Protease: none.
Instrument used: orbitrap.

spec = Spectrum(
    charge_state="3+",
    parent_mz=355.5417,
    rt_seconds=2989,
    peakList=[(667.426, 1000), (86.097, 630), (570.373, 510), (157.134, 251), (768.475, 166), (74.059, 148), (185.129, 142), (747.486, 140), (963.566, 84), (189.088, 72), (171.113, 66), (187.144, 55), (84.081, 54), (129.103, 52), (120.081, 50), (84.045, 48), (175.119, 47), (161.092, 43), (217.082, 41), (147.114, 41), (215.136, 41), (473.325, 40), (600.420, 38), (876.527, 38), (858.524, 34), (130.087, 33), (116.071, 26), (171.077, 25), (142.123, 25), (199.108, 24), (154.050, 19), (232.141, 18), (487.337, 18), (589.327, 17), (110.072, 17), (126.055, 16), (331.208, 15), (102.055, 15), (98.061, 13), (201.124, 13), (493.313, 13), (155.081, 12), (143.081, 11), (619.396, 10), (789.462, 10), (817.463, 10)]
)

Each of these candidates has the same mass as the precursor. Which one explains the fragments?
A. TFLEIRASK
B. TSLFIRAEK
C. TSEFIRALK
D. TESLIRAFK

Select C (TSEFIRALK).

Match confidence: confident, 99%
What each peak is: 74.059 = y1++, 84.045 = immonium E-H2O, 84.081 = immonium K-NH3, 86.097 = immonium L/I, 102.055 = immonium E, 120.081 = immonium F, 129.103 = y1-H2O+, 130.087 = y1-NH3+, 147.114 = y1+, 161.092 = a2+, 171.077 = b2-H2O+, 189.088 = b2+, 487.337 = y4+, 600.420 = y5+, 747.486 = y6+, 858.524 = y7-H2O+, 876.527 = y7+, 963.566 = y8+